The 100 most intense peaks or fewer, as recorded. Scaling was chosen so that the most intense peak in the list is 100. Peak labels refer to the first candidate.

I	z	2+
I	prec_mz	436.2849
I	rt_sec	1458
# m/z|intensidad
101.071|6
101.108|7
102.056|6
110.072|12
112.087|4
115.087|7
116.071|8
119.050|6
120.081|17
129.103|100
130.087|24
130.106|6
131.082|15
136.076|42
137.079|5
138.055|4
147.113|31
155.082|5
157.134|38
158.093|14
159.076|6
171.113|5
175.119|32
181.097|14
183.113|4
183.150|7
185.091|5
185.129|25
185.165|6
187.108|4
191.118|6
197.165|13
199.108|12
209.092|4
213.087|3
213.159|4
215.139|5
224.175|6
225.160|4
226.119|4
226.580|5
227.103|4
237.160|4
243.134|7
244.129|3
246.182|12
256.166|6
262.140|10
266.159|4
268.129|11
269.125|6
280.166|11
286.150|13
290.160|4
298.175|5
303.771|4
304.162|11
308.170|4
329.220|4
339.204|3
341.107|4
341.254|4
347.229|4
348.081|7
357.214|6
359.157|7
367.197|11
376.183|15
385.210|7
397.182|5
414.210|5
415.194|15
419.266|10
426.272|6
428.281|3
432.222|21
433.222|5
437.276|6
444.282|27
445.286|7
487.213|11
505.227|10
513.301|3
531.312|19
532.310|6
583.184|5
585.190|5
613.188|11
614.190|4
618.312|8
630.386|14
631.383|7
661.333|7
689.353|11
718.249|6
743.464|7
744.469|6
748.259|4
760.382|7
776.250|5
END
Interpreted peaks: 147.113 is y1 +K; 246.182 is y2 +V; 347.229 is y3 +T; 444.282 is y4 +P; 531.312 is y5 +S; 266.159 is y5++; 630.386 is y6 +V; 743.464 is y7 +L; 341.254 is b3 +KLV; 428.281 is b4 +S; 129.103 is y1-H2O; 130.087 is y1-NH3; 329.220 is y3-H2O; 426.272 is y4-H2O; 513.301 is y5-H2O; 224.175 is b2-H2O; 225.160 is b2-NH3; 101.108 is a1; 130.106 is y1-H2O isotope; 445.286 is y4 isotope; 744.469 is y7 isotope
Candidates: {"KLVSPTVK": "firm"}
PTMs: none
Mass error: +1.6 ppm
Cleavages seen: 7 of 7
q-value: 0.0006
Protein's organism: Drosophila melanogaster
Order not fixed by the main ion series: none
Apparently also in the isolation window: LAALENDK (2+, m/z 437.24): 185.129 is b2; 256.166 is b3; 262.140 is y2; 376.183 is y3; 505.227 is y4; 618.312 is y5; 760.382 is y7

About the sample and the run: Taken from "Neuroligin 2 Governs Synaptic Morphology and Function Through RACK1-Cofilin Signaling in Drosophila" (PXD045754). The sample under study is from Drosophila melanogaster. Sample details: extract: affinity pull-down. Cleavage enzyme: trypsin. MS instrument: Q Exactive | fragmentation: HCD.